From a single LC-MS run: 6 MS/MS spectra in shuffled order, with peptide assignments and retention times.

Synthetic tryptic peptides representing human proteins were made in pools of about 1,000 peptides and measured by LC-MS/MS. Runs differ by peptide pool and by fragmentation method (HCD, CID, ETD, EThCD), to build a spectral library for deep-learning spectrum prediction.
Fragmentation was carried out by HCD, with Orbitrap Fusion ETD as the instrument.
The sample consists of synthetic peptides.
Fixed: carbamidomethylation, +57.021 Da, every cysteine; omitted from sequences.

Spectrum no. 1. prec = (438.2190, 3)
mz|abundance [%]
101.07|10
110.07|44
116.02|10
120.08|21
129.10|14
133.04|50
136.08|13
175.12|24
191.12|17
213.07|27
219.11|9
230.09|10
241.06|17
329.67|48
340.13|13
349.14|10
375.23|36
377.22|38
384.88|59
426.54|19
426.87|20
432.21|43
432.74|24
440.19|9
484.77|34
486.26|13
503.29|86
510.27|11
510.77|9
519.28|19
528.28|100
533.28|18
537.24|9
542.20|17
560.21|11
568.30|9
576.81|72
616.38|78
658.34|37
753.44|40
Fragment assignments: imm(Q) 101.07, imm(H) 110.07, a1 133.04, y1 175.12, a2 230.09, b6-H2O^2+ 340.13, b6^2+ 349.14, y3 375.23, y6^2+ 377.22, y10^3+ 384.88, precursor-H2O^3+ 432.21, y7-NH3^2+ 432.74, SSQH internal 440.19, y8^2+ 484.77, y4-NH3 486.26, y4 503.29, y9-H2O^2+ 519.28, y9^2+ 528.28, PSSQH internal 537.24, b5-H2O 542.20, b5 560.21, y10-NH3^2+ 568.30, y10^2+ 576.81, y5 616.38, y6 753.44
First choice: CPSSQHLQSLR - very strong, 99%
Recorded at 17.3 min

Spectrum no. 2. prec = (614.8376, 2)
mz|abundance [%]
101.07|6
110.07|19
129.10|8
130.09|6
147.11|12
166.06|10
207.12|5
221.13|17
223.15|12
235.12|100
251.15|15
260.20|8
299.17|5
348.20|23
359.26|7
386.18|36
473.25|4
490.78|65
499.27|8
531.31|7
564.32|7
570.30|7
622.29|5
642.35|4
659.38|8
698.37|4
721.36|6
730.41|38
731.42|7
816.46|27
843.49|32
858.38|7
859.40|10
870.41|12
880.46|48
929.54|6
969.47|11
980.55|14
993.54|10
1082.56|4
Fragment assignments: imm(Q) 101.07, imm(H) 110.07, y1-H2O 129.10, y1-NH3 130.09, y1 147.11, a2 221.13, HL-CO internal 223.15, HL internal 251.15, y2 260.20, y3 359.26, b3 386.18, y9^2+ 490.78, b4 499.27, y5 531.31, y10^2+ 564.32, b5 570.30, y6-NH3 642.35, y6 659.38, b6 698.37, y7 730.41, y7 13C 731.42, y8 843.49, b8 870.41, b9 969.47, y9 980.55, b10 1082.56
First choice: TFHLAQGDVLK - very strong, 99%
Recorded at 31.4 min

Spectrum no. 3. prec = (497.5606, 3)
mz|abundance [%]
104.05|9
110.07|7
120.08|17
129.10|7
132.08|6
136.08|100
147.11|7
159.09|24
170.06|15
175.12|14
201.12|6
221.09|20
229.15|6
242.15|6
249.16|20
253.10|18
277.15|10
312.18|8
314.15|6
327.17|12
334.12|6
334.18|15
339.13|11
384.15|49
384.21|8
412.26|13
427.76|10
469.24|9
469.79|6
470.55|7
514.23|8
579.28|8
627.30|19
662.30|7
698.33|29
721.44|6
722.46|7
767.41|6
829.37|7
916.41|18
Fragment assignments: imm(M) 104.05, imm(H) 110.07, imm(W) 159.09, y1 175.12, y2 312.18, y4^2+ 314.15, b2 334.12, y8-NH3^2+ 514.23, y9^2+ 579.28, y4 627.30, b5 662.30, y5 698.33, y6 829.37, y7 916.41
First choice: WM(+15.99)LQSMAEWHR - very strong, 99%
Recorded at 38.2 min

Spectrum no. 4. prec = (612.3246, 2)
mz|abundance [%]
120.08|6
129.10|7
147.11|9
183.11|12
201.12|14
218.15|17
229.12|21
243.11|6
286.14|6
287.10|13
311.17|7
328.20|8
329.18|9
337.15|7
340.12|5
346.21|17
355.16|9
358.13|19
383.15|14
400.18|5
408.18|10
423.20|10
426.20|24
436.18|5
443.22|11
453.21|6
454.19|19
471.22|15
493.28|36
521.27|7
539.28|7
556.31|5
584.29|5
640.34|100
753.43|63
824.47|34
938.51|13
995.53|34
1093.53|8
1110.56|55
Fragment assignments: imm(F) 120.08, y1-H2O 129.10, y1 147.11, a2 201.12, y2 218.15, b2 229.12, GNA internal 243.11, b3 286.14, DGN internal 287.10, y3-H2O 328.20, y3-NH3 329.18, y3 346.21, DGNA internal 358.13, b4-NH3 383.15, b4 400.18, FFQ internal 423.20, a5 443.22, b5-H2O 453.21, b5-NH3 454.19, b5 471.22, y4 493.28, y5 640.34, y6 753.43, y7 824.47, y8 938.51, y9 995.53, y10-NH3 1093.53, y10 1110.56
First choice: LDGNAIFFQAK - very strong, 99%
Recorded at 39.7 min

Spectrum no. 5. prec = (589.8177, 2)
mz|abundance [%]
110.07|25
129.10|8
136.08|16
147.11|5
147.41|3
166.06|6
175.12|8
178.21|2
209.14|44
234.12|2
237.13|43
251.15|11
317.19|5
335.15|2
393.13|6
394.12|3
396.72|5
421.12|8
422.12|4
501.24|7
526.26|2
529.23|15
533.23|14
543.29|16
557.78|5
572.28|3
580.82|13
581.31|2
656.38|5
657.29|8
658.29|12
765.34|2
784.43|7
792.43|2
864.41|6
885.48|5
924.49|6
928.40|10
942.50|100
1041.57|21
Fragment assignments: imm(H) 110.07, y1 175.12, a2 209.14, b2 237.13, y3 317.19, y5-NH3 526.26, y5 543.29, precursor-H2O^2+ 580.82, precursor-H2O^2+ 13C 581.31, y6 656.38, y7 784.43, y8 885.48, y9-H2O 924.49, y9 942.50, y10 1041.57
First choice: HVGTQLPEAAR - very strong, 99%
Recorded at 19.1 min

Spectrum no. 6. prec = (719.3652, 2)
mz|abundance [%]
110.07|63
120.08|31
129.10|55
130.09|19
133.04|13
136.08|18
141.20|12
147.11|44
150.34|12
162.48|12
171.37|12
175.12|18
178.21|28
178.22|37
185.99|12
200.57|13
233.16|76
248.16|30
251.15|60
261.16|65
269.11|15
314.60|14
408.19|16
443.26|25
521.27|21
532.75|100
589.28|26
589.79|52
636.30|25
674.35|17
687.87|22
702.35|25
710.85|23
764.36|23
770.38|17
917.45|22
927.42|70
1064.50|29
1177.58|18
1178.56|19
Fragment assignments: imm(H) 110.07, imm(F) 120.08, y1-H2O 129.10, y1-NH3 130.09, imm(C(cam)) 133.04, imm(Y) 136.08, y1 147.11, a2 233.16, y2 248.16, LH internal 251.15, b2 261.16, y3 408.19, y4 521.27, y8^2+ 532.75, y9^2+ 589.28, y5 636.30, b5 674.35, precursor-NH3^2+ 710.85, y6 764.36, b7 917.45, y7 927.42, y8 1064.50, y9 1177.58, y9 13C 1178.56
First choice: FILHYQDLCTK - very strong, 99%
Recorded at 34.9 min